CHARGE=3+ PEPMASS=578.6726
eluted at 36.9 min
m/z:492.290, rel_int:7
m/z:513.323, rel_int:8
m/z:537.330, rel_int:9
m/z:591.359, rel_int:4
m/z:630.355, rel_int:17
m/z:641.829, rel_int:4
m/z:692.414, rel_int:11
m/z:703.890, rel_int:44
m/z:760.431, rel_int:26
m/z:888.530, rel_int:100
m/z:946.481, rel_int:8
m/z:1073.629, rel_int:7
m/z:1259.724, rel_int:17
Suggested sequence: TLLFGEK(cam)PVTVFGIR, probability 0.80; alternatively TLLFGE(cam)KPVTVFGIR, probability 0.10
Measured neutral mass: 1732.996 Da
Annotated peaks for the first candidate: y4 (492.290), y9++ (537.330), y5 (591.359), y11++ (630.355), y6 (692.414), y12++ (703.890), y13++ (760.431), y8 (888.530), y9 (1073.629), y11 (1259.724)

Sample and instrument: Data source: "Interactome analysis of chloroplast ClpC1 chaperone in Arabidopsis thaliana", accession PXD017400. Sample source (organism): Arabidopsis thaliana. Sample details: material: rosette leaf, StrepTactin affinity eluate. The sample was digested using trypsin. Mass spectrometer used: Q Exactive.